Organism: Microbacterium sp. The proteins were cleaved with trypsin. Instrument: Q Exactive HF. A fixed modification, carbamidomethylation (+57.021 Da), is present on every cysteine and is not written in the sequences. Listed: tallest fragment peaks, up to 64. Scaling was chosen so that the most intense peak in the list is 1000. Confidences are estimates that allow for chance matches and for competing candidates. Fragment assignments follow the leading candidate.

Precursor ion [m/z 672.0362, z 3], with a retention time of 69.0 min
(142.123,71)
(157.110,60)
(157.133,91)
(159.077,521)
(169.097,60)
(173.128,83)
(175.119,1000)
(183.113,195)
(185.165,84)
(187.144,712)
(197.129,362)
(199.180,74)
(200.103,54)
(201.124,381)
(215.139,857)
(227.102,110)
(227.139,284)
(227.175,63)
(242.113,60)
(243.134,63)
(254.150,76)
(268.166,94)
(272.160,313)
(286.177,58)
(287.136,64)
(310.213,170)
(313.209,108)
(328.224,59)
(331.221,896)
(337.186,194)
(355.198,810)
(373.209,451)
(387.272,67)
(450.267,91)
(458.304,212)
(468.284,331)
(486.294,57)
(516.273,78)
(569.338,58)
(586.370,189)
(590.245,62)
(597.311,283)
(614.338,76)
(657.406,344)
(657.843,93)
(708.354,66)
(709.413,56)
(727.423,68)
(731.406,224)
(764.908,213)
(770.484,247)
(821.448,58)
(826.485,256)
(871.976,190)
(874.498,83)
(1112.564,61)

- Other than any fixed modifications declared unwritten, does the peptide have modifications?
  No, nothing to report.

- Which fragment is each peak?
  175.12 (y(1) +R) | 331.22 (y(2) +R) | 614.34 (y(5) +PAD) | 727.42 (y(6) +L) | 826.49 (y(7) +V) | 657.84 (y(12)++) | 764.91 (y(14)++ +LT) | 821.45 (y(15)++ +L) | 871.98 (y(16)++ +T) | 159.08 (b(2) +SA) | 272.16 (b(3) +I) | 373.21 (b(4) +T) | 486.29 (b(5) +L) | 157.11 (y(1)-H2O) | 313.21 (y(2)-H2O) | 597.31 (y(5)-NH3) | 709.41 (y(6)-H2O) | 1112.56 (y(10)-NH3) | 254.15 (b(3)-H2O) | 355.20 (b(4)-H2O) | 468.28 (b(5)-H2O) | 169.10 (internal PA) | 187.14 (internal IT-CO) | 197.13 (internal IT-H2O) | 199.18 (internal LL-CO) | 215.14 (internal IT) | 227.18 (internal LL) | 268.17 (internal AIT-H2O) | 286.18 (internal AIT) | 287.14 (internal TGQ) | 310.21 (internal VLP) | 328.22 (internal ITL)

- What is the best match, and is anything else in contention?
  * SAITLLTGQTSDVLPADRR: very high

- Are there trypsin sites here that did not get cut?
  The missed-cleavage count is 1, with no cut after R18.

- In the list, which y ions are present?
  y1, y2, y5, y6, y7, y12, y14, y15 and y16.

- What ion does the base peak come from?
  The signal at m/z 175.119 corresponds to y(1), namely the last residue (R), charge 1+.